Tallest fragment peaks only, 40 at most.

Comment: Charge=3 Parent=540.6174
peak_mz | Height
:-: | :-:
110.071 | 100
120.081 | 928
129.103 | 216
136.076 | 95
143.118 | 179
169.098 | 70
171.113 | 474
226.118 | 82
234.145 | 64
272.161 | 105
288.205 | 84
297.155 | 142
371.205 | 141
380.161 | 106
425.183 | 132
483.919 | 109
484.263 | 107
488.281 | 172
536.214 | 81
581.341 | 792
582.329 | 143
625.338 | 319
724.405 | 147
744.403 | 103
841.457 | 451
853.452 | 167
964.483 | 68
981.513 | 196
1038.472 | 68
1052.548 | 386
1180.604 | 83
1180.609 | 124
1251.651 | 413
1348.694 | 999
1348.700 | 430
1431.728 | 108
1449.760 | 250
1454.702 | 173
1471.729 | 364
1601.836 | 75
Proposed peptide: VATPAQAQEVHAELR, 90%
Precursor error: -7.6 ppm
Share of listed intensity explained: 44%
Cleavages seen: 11 of 14
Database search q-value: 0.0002
Precursor neutral mass: 1618.830 Da
Matched peaks: 110.071 H immonium; 143.118 a2; 169.098 PA internal; 171.113 b2; 272.161 b3; 288.205 y2; 297.155 PAQ internal; 483.919 y13 3+; 488.281 y4; 625.338 y5; 724.405 y6; 853.452 y7; 964.483 y8-NH3; 981.513 y8; 1052.548 y9; 1180.609 y10; 1251.651 y11; 1348.700 y12; 1431.728 y13-H2O; 1449.760 y13

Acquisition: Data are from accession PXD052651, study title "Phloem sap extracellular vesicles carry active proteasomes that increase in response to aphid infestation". Organism(s): Cucumis melo var. momordica. Phloem sap EVs purified, processed by automated SP3 on carboxylate magnetic beads, trypsin digested; nanoLC C18 60 min gradient on TripleTOF 6600plus, data-dependent acquisition. Sample conditions: material: phloem sap extracellular vesicles. Proteolysis: trypsin. Instrument: TripleTOF 5600.